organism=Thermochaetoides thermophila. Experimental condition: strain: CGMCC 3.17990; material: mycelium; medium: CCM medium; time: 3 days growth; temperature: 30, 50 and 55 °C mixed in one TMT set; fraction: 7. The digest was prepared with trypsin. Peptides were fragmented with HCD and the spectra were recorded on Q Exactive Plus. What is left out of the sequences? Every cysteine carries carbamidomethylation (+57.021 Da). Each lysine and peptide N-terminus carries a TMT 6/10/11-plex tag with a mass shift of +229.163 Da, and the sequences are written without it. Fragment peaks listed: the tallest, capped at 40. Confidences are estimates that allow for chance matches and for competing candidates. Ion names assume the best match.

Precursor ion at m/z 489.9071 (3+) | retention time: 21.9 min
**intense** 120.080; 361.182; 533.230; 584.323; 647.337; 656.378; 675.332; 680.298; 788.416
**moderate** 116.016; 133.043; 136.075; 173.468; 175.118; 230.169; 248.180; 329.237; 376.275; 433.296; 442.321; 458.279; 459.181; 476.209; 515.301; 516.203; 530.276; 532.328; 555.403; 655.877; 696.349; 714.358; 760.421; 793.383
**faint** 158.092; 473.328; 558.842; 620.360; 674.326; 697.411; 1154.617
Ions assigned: y1 +R 175.118; y3 +GE 361.182; y4 +N[Deamidated] 476.209; y5 +G 533.230; y6 +F 680.298; y7 +L 793.383; b1 +V 329.237; b2 +E 458.279; b3 +G 515.301; b4 +C 675.332; b5 +L 788.416; y1-NH3 158.092; y4-NH3 459.181; y5-NH3 516.203; a4 647.337; a5 760.421; Imm-F 120.080; Imm-C(cam) 133.043; cleaved tag 230.169
Peptide candidates:
- VEGCLFGN[Deamidated]GER (confidence 99%)
PTMs: deamidation on N8 | Formula: C59[13C]4H99N16[15N]O21S | Theoretical neutral mass: 1466.7027 Da | Mass error: -2.2 ppm | Intensity explained: 73% | Bonds covered: 9 of 10 | Source protein: 2-isopropylmalate synthase (CTHT_0012270, G0S142) | Protein's organism: Chaetomium thermophilum | Residues whose order the peaks leave open: G9-E10